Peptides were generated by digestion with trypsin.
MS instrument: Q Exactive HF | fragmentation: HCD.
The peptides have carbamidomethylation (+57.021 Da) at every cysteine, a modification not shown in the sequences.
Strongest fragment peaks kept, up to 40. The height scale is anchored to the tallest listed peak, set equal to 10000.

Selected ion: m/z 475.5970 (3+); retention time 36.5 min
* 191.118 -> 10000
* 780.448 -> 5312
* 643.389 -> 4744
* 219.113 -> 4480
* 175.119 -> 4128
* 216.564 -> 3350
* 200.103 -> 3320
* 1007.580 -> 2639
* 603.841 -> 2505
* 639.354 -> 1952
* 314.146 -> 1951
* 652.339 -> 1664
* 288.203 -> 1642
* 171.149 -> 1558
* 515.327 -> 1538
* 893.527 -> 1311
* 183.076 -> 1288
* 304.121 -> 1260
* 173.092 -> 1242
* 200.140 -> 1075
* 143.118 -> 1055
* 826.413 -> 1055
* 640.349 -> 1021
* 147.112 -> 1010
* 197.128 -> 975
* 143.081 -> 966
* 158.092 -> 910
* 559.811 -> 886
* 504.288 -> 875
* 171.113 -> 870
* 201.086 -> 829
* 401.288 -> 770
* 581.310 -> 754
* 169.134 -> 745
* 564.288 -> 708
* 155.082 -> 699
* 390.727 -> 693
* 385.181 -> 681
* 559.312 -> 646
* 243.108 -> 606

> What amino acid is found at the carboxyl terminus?
Arginine, R.

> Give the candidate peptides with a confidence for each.
FAAQNLHQNLIR
Confidence in the match: 99%
Other contenders: n/a

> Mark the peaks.
143.08 -> internal-AA; 158.09 -> y1-NH3; 175.12 -> y1; 191.12 -> a2; 200.10 -> internal-AQ; 219.11 -> b2; 243.11 -> internal-QN; 288.20 -> y2; 314.15 -> internal-AQN; 385.18 -> internal-AAQN; 390.73 -> y6^2+; 401.29 -> y3; 504.29 -> y8^2+; 515.33 -> y4; 559.81 -> y9-NH3^2+; 603.84 -> y10^2+; 639.35 -> y11^2+; 643.39 -> y5; 780.45 -> y6; 893.53 -> y7; 1007.58 -> y8

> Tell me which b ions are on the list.
b2.

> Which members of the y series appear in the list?
y1, y2, y3, y4, y5, y6, y7, y8, y10 and y11.

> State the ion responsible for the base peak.
At m/z 191.118: a2, corresponding to the first 2 residues (FA), charge 1+, minus CO.

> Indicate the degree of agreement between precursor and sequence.
Theoretical m/z 475.5968; mass error +0.5 ppm.